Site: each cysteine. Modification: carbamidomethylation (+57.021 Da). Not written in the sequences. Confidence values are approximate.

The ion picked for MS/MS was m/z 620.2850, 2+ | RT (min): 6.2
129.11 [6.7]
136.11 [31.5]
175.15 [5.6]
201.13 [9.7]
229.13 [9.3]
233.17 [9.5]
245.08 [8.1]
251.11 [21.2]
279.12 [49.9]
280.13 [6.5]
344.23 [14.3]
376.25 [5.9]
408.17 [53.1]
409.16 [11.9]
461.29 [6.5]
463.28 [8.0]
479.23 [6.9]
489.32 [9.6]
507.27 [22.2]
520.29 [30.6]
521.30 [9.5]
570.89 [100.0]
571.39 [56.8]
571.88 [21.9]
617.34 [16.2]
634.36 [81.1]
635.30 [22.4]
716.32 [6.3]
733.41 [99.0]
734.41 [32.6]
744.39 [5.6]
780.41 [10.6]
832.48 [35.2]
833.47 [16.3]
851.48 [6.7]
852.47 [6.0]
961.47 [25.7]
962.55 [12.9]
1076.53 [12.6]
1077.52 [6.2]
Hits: {"YDEVVNGSSNR": "near certain, 99%"}
Elemental formula: C50H78N16O21
Monoisotopic mass: 1238.5527 Da
Precursor mass error: +2.2 ppm
Share of listed intensity explained: 66%
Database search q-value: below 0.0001
Neutral mass: 1238.555 Da
Order taken from the database: S9-N10
Assignments:
129.11 [6.7] = n/a
136.11 [31.5] = n/a
175.15 [5.6] = y1
201.13 [9.7] = n/a
229.13 [9.3] = n/a
233.17 [9.5] = n/a
245.08 [8.1] = n/a
251.11 [21.2] = a2
279.12 [49.9] = b2
280.13 [6.5] = n/a
344.23 [14.3] = n/a
376.25 [5.9] = y3
408.17 [53.1] = b3
409.16 [11.9] = b3 13C
461.29 [6.5] = n/a
463.28 [8.0] = y4
479.23 [6.9] = a4
489.32 [9.6] = b4-H2O
507.27 [22.2] = b4
520.29 [30.6] = y5
521.30 [9.5] = y5 13C
570.89 [100.0] = n/a
571.39 [56.8] = n/a
571.88 [21.9] = n/a
617.34 [16.2] = y6-NH3
634.36 [81.1] = y6
635.30 [22.4] = y6 13C
716.32 [6.3] = y7-NH3
733.41 [99.0] = y7
734.41 [32.6] = y7 13C
744.39 [5.6] = n/a
780.41 [10.6] = n/a
832.48 [35.2] = y8
833.47 [16.3] = y8 13C
851.48 [6.7] = n/a
852.47 [6.0] = n/a
961.47 [25.7] = y9
962.55 [12.9] = y9 13C
1076.53 [12.6] = y10
1077.52 [6.2] = y10 13C

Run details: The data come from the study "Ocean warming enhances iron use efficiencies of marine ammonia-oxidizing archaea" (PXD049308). The sample comes from Nitrosopumilus maritimus SCM1. Experimental condition: strain: SCM1; material: whole cells; medium: trace metal clean medium with 1 mM ammonia. The peptides come from proteins digested with trypsin. MS/MS acquired on Orbitrap Fusion. Fragment masses are of low resolution, good to about 0.5 m/z.